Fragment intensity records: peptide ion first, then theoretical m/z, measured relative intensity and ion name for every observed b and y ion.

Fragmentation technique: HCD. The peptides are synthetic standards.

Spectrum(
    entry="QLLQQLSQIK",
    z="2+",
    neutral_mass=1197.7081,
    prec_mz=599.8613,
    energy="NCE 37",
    peaks=[
    (147.113, 450, "y1+"),
    (242.150, 1000, "b2+"),
    (260.197, 470, "y2+"),
    (355.234, 370, "b3+"),
    (388.255, 150, "y3+"),
    (475.287, 850, "y4+"),
    (483.293, 150, "b4+"),
    (588.372, 470, "y5+"),
    (611.351, 20, "b5+"),
    (716.430, 320, "y6+"),
    (724.435, 10, "b6+"),
    (811.467, 60, "b7+"),
    (844.489, 210, "y7+"),
    (957.573, 330, "y8+"),
    (1070.657, 40, "y9+")
]
)

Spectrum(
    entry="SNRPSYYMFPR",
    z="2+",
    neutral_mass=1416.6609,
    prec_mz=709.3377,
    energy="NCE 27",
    peaks=[
    (175.119, 180, "y1+"),
    (202.082, 100, "b2+"),
    (272.172, 200, "y2+"),
    (358.183, 770, "b3+"),
    (419.240, 100, "y3+"),
    (434.701, 60, "b7++"),
    (530.750, 110, "y8++"),
    (550.281, 80, "y4+"),
    (573.755, 50, "b9++"),
    (608.800, 100, "y9++"),
    (705.331, 50, "b6+"),
    (713.344, 90, "y5+"),
    (868.395, 60, "b7+"),
    (876.407, 60, "y6+"),
    (999.435, 220, "b8+"),
    (1060.492, 1000, "y8+"),
    (1146.504, 420, "b9+"),
    (1243.556, 120, "b10+")
]
)

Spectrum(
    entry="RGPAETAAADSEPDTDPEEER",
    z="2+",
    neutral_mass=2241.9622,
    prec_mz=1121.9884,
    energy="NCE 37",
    peaks=[
    (175.119, 130, "y1+"),
    (304.162, 120, "y2+"),
    (433.204, 70, "y3+"),
    (511.262, 40, "b5+"),
    (659.299, 1000, "y5+"),
    (754.384, 10, "b8+"),
    (825.421, 20, "b9+"),
    (875.374, 80, "y7+"),
    (940.448, 220, "b10+"),
    (1027.480, 10, "b11+"),
    (1087.454, 50, "y9+"),
    (1156.523, 70, "b12+"),
    (1303.528, 50, "y11+"),
    (1368.603, 80, "b14+"),
    (1584.677, 190, "b16+")
]
)

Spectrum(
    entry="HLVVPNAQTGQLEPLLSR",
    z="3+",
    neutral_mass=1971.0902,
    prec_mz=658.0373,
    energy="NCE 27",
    peaks=[
    (175.119, 60, "y1+"),
    (251.150, 190, "b2+"),
    (262.151, 160, "y2+"),
    (273.674, 30, "b5++"),
    (293.190, 170, "y5++"),
    (330.695, 90, "b6++"),
    (350.219, 130, "b3+"),
    (357.711, 10, "y6++"),
    (366.214, 250, "b7++"),
    (375.235, 100, "y3+"),
    (430.243, 70, "b8++"),
    (449.287, 680, "b4+"),
    (478.282, 30, "y8++"),
    (480.767, 260, "b9++"),
    (488.319, 40, "y4+"),
    (509.277, 80, "b10++"),
    (546.340, 10, "b5+"),
    (557.317, 30, "y10++"),
    (573.307, 60, "b11++"),
    (585.372, 1000, "y5+"),
    (621.346, 60, "y11++"),
    (629.849, 190, "b12++"),
    (660.383, 330, "b6+"),
    (694.370, 20, "b13++"),
    (714.414, 620, "y6+"),
    (731.420, 240, "b7+"),
    (762.412, 80, "y14++"),
    (827.499, 480, "y7+"),
    (859.478, 290, "b8+"),
    (861.481, 40, "y16++"),
    (955.557, 150, "y8+"),
    (960.526, 70, "b9+"),
    (1012.579, 370, "y9+"),
    (1017.548, 40, "b10+"),
    (1113.626, 270, "y10+"),
    (1145.606, 110, "b11+"),
    (1241.685, 30, "y11+"),
    (1258.690, 10, "b12+"),
    (1387.733, 30, "b13+")
]
)

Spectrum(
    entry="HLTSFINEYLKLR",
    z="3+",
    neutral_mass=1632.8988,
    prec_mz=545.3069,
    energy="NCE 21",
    peaks=[
    (251.150, 440, "b2+"),
    (288.203, 50, "y2+"),
    (346.726, 80, "y5++"),
    (350.195, 20, "b6++"),
    (352.198, 30, "b3+"),
    (411.248, 60, "y6++"),
    (416.298, 70, "y3+"),
    (468.269, 180, "y7++"),
    (471.738, 40, "b8++"),
    (524.811, 20, "y8++"),
    (529.382, 150, "y4+"),
    (553.269, 30, "b9++"),
    (586.298, 190, "b5+"),
    (598.345, 20, "y9++"),
    (641.861, 90, "y10++"),
    (692.385, 1000, "y11++"),
    (699.382, 140, "b6+"),
    (748.927, 380, "y12++"),
    (813.425, 70, "b7+"),
    (821.488, 70, "y6+"),
    (935.531, 100, "y7+"),
    (942.468, 100, "b8+"),
    (1105.531, 30, "b9+")
]
)

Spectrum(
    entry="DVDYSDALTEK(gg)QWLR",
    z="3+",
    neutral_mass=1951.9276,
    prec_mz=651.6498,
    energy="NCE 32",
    peaks=[
    (175.119, 260, "y1+"),
    (215.103, 480, "b2+"),
    (288.203, 160, "y2+"),
    (330.130, 250, "b3+"),
    (422.743, 40, "y5++"),
    (474.282, 250, "y3+"),
    (487.264, 30, "y6++"),
    (493.193, 20, "b4+"),
    (537.788, 100, "y7++"),
    (594.330, 50, "y8++"),
    (602.341, 280, "y4+"),
    (629.849, 50, "y9++"),
    (730.878, 70, "y11++"),
    (812.410, 60, "y12++"),
    (844.479, 380, "y5+"),
    (869.923, 70, "y13++"),
    (973.521, 420, "y6+"),
    (1074.569, 1000, "y7+"),
    (1187.653, 380, "y8+"),
    (1258.690, 170, "y9+"),
    (1373.717, 90, "y10+"),
    (1460.749, 90, "y11+")
]
)